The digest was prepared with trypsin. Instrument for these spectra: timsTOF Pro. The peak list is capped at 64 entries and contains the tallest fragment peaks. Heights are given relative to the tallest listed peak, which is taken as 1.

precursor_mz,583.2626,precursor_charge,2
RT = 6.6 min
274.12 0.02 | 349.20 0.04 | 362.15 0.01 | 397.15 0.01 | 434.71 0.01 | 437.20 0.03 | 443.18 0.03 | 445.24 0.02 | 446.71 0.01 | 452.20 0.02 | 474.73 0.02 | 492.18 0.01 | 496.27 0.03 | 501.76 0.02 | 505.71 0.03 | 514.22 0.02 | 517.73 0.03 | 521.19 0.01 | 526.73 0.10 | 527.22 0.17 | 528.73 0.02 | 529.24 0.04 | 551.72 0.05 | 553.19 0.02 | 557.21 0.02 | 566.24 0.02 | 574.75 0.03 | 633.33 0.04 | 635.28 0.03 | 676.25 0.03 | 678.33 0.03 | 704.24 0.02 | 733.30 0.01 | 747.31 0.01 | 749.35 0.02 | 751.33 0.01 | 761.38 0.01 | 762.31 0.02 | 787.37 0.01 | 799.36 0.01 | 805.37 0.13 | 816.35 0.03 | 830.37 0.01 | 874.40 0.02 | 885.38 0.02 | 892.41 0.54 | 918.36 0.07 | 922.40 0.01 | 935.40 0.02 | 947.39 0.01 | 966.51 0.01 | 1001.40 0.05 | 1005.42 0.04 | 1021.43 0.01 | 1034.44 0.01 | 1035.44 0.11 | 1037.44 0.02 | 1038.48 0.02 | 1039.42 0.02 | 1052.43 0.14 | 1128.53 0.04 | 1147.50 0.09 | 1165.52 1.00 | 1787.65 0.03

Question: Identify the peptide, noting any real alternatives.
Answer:
1. IC(+57.02)SGDHFTTK [near certain]

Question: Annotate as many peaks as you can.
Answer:
- 349.20: y3
- 496.27: y4
- 633.33: y5
- 805.37: y7
- 892.41: y8
- 446.71: y8(2+)
- 1052.43: y9
- 526.73: y9(2+)
- 274.12: b2
- 918.36: b8
- 787.37: y7-H2O
- 874.40: y8-H2O
- 1034.44: y9-H2O
- 1035.44: y9-NH3
- 517.73: y9-H2O(2+)
- 1001.40: b9-H2O
- 574.75: parent-NH3(2+)
- 1165.52: parent

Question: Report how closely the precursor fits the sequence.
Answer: -10.9 ppm, based on a calculated m/z of 583.2690.

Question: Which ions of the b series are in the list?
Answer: b2 and b8.

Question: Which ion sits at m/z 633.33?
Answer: The ion y5 gives the peak at m/z 633.33; it corresponds to the last 5 residues (HFTTK), charge 1+.